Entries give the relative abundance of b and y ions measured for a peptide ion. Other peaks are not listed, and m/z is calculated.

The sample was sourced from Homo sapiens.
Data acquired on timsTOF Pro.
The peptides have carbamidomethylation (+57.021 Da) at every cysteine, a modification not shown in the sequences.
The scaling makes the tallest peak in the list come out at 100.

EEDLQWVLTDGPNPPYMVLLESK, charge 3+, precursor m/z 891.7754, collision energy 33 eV
588.820 100 y10^2
615.262 78 b5
780.392 20 y14^2
801.341 64 b6
830.916 79 y15^2
887.458 93 y16^2
900.410 76 b7
936.992 81 y17^2
1030.032 56 y18^2
1079.581 29 y9
1114.542 77 b9
1176.633 45 y10

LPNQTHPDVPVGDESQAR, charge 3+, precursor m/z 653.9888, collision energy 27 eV
374.215 42 y3
452.220 100 b8^2
461.247 43 y4
479.733 89 y9^2
501.754 74 b9^2
529.267 5 y10^2
550.280 63 b10^2
554.293 54 b5
590.289 29 y5
628.325 39 b12^2
685.839 57 b13^2
691.352 81 b6
703.837 29 y13^2
705.316 34 y6
754.360 65 y14^2
762.338 55 y7
861.406 50 y8
958.459 21 y9
1002.500 69 b9
1057.527 60 y10

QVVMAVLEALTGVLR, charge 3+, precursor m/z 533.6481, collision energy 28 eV
387.271 92 y3
444.293 100 y4
458.243 72 b4
529.280 49 b5
545.341 89 y5
628.349 51 b6
658.425 21 y6
729.462 67 y7
741.433 64 b7
858.504 96 y8
870.475 56 b8
941.512 62 b9

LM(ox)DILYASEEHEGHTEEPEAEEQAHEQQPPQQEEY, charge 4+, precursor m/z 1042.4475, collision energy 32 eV
440.166 32 y3
568.225 61 y4
602.322 43 b5
890.389 38 y7
1018.448 14 y8
1049.457 100 b18^2
1483.645 18 y12

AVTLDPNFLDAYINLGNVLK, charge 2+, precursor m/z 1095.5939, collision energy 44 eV
272.160 76 b3
473.308 55 y4
500.271 67 b5
530.330 100 y5
711.367 75 b7
757.457 73 y7
858.436 48 b8
870.541 96 y8
971.520 34 b9
1033.604 61 y9
1104.641 38 y10
1479.821 49 y13

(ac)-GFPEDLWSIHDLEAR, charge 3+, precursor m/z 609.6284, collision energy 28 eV
246.156 100 y2
370.688 47 y6^2
375.199 32 y3
488.283 43 y4
603.310 42 y5
612.788 22 b10^2
670.301 44 b11^2
740.369 17 y6
742.362 30 y12^2
791.365 69 b13^2
1087.510 12 b9